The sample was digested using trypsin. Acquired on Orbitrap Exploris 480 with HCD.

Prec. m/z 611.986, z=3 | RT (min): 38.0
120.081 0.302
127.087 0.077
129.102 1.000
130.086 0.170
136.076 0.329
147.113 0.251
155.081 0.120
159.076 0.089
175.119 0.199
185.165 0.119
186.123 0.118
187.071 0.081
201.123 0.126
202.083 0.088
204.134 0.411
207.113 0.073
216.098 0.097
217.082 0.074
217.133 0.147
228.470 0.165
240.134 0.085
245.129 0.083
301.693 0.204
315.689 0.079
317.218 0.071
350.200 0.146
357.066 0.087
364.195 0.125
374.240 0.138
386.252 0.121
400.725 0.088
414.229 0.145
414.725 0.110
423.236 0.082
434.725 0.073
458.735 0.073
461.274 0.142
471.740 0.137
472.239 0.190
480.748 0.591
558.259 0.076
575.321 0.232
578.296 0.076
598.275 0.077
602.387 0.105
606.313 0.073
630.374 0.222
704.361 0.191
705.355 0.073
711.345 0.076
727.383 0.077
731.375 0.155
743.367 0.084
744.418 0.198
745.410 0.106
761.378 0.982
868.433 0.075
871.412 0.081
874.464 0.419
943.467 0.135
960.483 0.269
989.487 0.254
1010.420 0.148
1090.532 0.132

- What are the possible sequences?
  RKTPFNTDLGENSGIGK (high, 99%)

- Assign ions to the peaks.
  120.081 [F immonium]; 129.102 [y1-H2O]; 130.086 [y1-NH3]; 147.113 [y1]; 159.076 [internal GE-CO]; 186.123 [y2-H2O]; 187.071 [internal GE]; 202.083 [internal NS]; 204.134 [y2]; 216.098 [internal NT]; 217.082 [internal TD]; 217.133 [internal PF-CO]; 245.129 [internal PF]; 315.689 [b5²⁺]; 317.218 [y3]; 364.195 [b6-NH3²⁺]; 374.240 [y4]; 386.252 [b3]; 414.229 [b7-H2O²⁺]; 414.725 [b7-NH3²⁺]; 423.236 [b7²⁺]; 461.274 [y5]; 471.740 [b8-H2O²⁺]; 472.239 [b8-NH3²⁺]; 480.748 [b8²⁺]; 575.321 [y6]; 606.313 [parent-NH3³⁺]; 630.374 [b5]; 704.361 [y7]; 727.383 [b6-NH3]; 743.367 [y8-H2O]; 744.418 [b6]; 761.378 [y8]; 874.464 [y9]; 943.467 [b8-NH3]; 960.483 [b8]; 989.487 [y10]; 1090.532 [y11]

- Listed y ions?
  y1, y2, y3, y4, y5, y6, y7, y8, y9, y10 and y11.

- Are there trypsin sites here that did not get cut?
  Number missed: 2, directly after R1 and K2.

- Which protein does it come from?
  Mis18-binding protein 1 (MIS18BP1, Q6P0N0), residues 1092 to 1108.

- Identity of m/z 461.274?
  That's y5 at m/z 461.274, in other words the last 5 residues (SGIGK), charge 1+.